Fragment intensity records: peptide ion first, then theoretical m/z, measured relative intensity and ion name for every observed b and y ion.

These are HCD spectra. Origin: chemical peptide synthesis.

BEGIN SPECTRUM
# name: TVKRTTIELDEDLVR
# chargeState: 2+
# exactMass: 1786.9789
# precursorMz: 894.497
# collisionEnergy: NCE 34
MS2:
175.1190 / 1000 (y1)
201.1234 / 91 (b2)
387.2714 / 969 (y3)
485.3195 / 113 (b4)
502.2984 / 201 (y4)
579.3299 / 103 (b10(2+))
631.3409 / 923 (y5)
701.3646 / 279 (b12(2+))
746.3679 / 87 (y6)
794.4387 / 151 (y13(2+))
859.4520 / 283 (y7)
929.5414 / 186 (b8)
988.4946 / 314 (y8)
1101.5786 / 198 (y9)
1157.6525 / 720 (b10)
1202.6263 / 264 (y10)
1303.6740 / 356 (y11)
1401.7220 / 552 (b12)
END SPECTRUM

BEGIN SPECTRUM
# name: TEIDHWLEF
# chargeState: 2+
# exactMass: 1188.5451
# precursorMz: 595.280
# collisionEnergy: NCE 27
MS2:
166.0863 / 1000 (y1)
231.0975 / 583 (b2)
295.1288 / 143 (y2)
344.1816 / 26 (b3)
366.1792 / 52 (y5(2+))
391.6770 / 88 (b6(2+))
448.2191 / 64 (b7(2+))
512.7404 / 133 (b8(2+))
594.2922 / 21 (y4)
596.2675 / 196 (b5)
731.3511 / 54 (y5)
782.3468 / 513 (b6)
846.3781 / 85 (y6)
895.4308 / 867 (b7)
959.4622 / 383 (y7)
1024.4734 / 900 (b8)
1088.5048 / 48 (y8)
END SPECTRUM

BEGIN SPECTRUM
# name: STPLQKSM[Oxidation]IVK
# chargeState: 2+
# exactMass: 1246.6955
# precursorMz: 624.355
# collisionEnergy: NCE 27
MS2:
147.1128 / 44 (y1)
189.0870 / 56 (b2)
246.1812 / 26 (y2)
286.1397 / 8 (b3)
359.2653 / 3 (y3)
399.2238 / 12 (b4)
425.2468 / 7 (y7(2+))
445.2260 / 3 (b8(2+))
481.7888 / 10 (y8(2+))
501.7681 / 11 (b9(2+))
506.3007 / 7 (y4)
527.2824 / 7 (b5)
530.3152 / 1000 (y9(2+))
551.3022 / 2 (b10(2+))
580.8390 / 27 (y10(2+))
593.3327 / 48 (y5)
721.4277 / 43 (y6)
849.4863 / 58 (y7)
889.4448 / 4 (b8)
962.5703 / 21 (y8)
1002.5289 / 14 (b9)
1059.6230 / 88 (y9)
1101.5973 / 15 (b10)
END SPECTRUM

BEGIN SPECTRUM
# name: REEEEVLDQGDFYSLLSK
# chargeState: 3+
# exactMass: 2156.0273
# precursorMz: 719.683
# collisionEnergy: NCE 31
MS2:
147.1128 / 85 (y1)
234.1448 / 212 (y2)
286.1510 / 15 (b2)
337.1430 / 18 (b5(2+))
347.2289 / 152 (y3)
386.6772 / 32 (b6(2+))
415.1936 / 44 (b3)
443.2193 / 31 (b7(2+))
460.3130 / 85 (y4)
544.2361 / 102 (b4)
547.3450 / 226 (y5)
593.2728 / 53 (b10(2+))
673.2787 / 802 (b5)
710.4083 / 227 (y6)
772.3472 / 1000 (b6)
885.4312 / 407 (b7)
972.5037 / 122 (y8)
1000.4582 / 299 (b8)
1029.5251 / 397 (y9)
1128.5167 / 41 (b9)
1157.5837 / 72 (y10)
1272.6107 / 129 (y11)
1300.5652 / 90 (b11)
1385.6947 / 21 (y12)
1447.6335 / 19 (b12)
END SPECTRUM

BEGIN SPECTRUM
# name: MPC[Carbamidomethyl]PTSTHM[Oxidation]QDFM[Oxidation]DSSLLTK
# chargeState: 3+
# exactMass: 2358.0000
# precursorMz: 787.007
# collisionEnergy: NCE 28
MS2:
147.1128 / 111 (y1)
229.1005 / 101 (b2)
248.1605 / 217 (y2)
361.2445 / 90 (y3)
389.1312 / 526 (b3)
456.6888 / 64 (b8(2+))
474.3286 / 17 (y4)
530.2065 / 88 (b9(2+))
561.3607 / 21 (y5)
587.2316 / 18 (b5)
594.2357 / 63 (b10(2+))
648.3926 / 123 (y6)
651.7492 / 95 (b11(2+))
724.3258 / 87 (y12(2+))
725.2834 / 25 (b12(2+))
763.4196 / 95 (y7)
843.3791 / 30 (y14(2+))
856.3146 / 61 (b14(2+))
886.8951 / 54 (y15(2+))
910.4550 / 87 (y8)
912.3702 / 71 (b8)
937.4189 / 77 (y16(2+))
985.9453 / 1000 (y17(2+))
1057.5234 / 169 (y9)
1065.9607 / 341 (y18(2+))
1114.4871 / 192 (y19(2+))
1172.5504 / 105 (y10)
1300.6089 / 22 (y11)
1447.6443 / 23 (y12)
END SPECTRUM

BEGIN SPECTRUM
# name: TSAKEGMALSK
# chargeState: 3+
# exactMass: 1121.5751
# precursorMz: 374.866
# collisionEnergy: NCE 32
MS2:
147.1128 / 607 (y1)
189.0870 / 219 (b2)
234.1448 / 1000 (y2)
347.2289 / 292 (y3)
368.1889 / 31 (y7(2+))
418.2660 / 317 (y4)
432.2364 / 265 (y8(2+))
467.7549 / 61 (y9(2+))
511.2710 / 152 (y10(2+))
549.3065 / 64 (y5)
574.2831 / 72 (b6)
606.3279 / 444 (y6)
735.3705 / 627 (y7)
863.4655 / 117 (y8)
END SPECTRUM

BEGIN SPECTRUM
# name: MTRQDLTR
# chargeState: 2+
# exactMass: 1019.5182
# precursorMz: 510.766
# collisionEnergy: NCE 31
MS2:
175.1190 / 637 (y1)
233.0954 / 71 (b2)
389.1966 / 141 (b3)
389.2507 / 999 (y3)
394.7223 / 48 (y6(2+))
504.2776 / 95 (y4)
632.2820 / 1000 (b5)
745.3661 / 218 (b6)
846.4138 / 282 (b7)
END SPECTRUM

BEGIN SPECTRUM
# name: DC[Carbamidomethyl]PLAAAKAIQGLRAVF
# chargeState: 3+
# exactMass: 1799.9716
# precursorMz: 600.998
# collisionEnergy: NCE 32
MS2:
166.0863 / 225 (y1)
276.0649 / 312 (b2)
373.1176 / 22 (b3)
486.2017 / 19 (b4)
492.2929 / 38 (y4)
551.8402 / 44 (y10(2+))
557.2388 / 18 (b5)
587.3588 / 76 (y11(2+))
605.3770 / 44 (y5)
622.8773 / 122 (y12(2+))
658.3959 / 475 (y13(2+))
662.3984 / 155 (y6)
714.9379 / 215 (y14(2+))
763.4643 / 1000 (y15(2+))
790.4570 / 140 (y7)
898.4451 / 23 (b9)
903.5411 / 109 (y8)
974.5782 / 221 (y9)
1102.6731 / 87 (y10)
1173.7102 / 52 (y11)
1244.7473 / 27 (y12)
1315.7844 / 26 (y13)
END SPECTRUM